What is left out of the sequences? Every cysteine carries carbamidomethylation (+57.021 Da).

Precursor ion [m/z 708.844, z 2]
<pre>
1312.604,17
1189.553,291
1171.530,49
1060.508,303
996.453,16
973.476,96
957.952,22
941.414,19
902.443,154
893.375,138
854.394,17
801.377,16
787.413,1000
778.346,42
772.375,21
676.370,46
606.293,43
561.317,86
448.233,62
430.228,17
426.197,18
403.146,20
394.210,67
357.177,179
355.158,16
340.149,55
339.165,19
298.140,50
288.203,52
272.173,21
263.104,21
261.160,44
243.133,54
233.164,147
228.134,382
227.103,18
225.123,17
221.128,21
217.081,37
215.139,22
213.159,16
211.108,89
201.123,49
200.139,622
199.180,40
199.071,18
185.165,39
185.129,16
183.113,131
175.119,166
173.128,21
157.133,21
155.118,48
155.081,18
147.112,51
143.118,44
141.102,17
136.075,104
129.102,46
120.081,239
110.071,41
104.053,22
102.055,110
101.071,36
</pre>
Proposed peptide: NLESADPELCIR
How sure: 0.99
Chemical formula: C58H97N17O22S
Matched intensity: 70%
Cleavages seen: 9 of 11
Protein match: Inverted formin-2 (INF2, Q27J81)
Organism: Homo sapiens
Observed mass: 1415.673 Da
Order not shown by the fragments: N1-L2, P7-E8
Peak identities: 102.055 E immonium | 175.119 y1 | 199.071 int ES-H2O | 200.139 a2 | 211.108 b2-NH3 | 215.139 int LE-CO | 217.081 int ES | 225.123 int LE-H2O | 227.103 int PE | 228.134 b2 | 243.133 int LE | 288.203 y2 | 339.165 b3-H2O | 340.149 b3-NH3 | 357.177 b3 | 394.210 y6²⁺ | 403.146 int ESAD | 426.197 b4-H2O | 448.233 y3 | 561.317 y4 | 787.413 y6 | 902.443 y7 | 973.476 y8 | 1060.508 y9 | 1171.530 y10-H2O | 1189.553 y10

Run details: Species: Homo sapiens. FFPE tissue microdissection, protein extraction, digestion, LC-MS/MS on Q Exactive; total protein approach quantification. Recorded for this sample: material: colorectal tissue, microdissected cells (FFPE); clinical group: cancer. Peptides were fragmented with HCD.